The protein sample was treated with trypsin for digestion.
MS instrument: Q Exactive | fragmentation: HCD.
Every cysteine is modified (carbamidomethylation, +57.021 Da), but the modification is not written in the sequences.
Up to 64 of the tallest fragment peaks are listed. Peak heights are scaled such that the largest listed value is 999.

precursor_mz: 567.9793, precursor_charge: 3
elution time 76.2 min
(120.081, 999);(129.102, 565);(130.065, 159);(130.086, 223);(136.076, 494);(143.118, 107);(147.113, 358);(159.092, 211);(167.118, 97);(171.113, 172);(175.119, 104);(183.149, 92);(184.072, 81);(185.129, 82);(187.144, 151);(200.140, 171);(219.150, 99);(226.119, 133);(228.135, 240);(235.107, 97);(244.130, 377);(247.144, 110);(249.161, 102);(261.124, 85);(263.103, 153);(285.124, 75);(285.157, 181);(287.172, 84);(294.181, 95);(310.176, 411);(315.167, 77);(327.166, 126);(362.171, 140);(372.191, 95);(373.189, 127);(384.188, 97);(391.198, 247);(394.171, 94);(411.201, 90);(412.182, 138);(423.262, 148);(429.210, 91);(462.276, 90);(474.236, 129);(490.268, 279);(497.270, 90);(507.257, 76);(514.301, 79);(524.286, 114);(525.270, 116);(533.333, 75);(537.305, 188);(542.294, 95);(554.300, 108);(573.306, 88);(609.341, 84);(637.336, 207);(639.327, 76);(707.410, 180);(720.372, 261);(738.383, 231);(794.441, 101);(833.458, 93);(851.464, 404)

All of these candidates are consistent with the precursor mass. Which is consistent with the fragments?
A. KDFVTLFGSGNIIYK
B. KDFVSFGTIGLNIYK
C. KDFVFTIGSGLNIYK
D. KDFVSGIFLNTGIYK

C (KDFVFTIGSGLNIYK).

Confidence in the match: 99%
Ions assigned:
- 120.08: immonium F
- 129.10: y1-18
- 130.09: y1-17
- 136.08: immonium Y
- 143.12: int(IG-28)
- 147.11: y1
- 171.11: int(IG)
- 200.14: int(LN-28)
- 219.15: int(FV-28)
- 226.12: b2-18
- 228.14: int(LN)
- 235.11: int(DF-28)
- 244.13: b2
- 247.14: int(FV)
- 263.10: int(DF)
- 285.16: int(GLN)
- 310.18: y2
- 315.17: int(IGSG)
- 362.17: int(DFV)
- 372.19: int(SGLN)
- 373.19: b3-18
- 391.20: b3
- 423.26: y3
- 490.27: b4
- 537.31: y4
- 609.34: a5
- 637.34: b5
- 707.41: y6
- 720.37: b6-18
- 738.38: b6
- 794.44: y7
- 833.46: b7-18
- 851.46: b7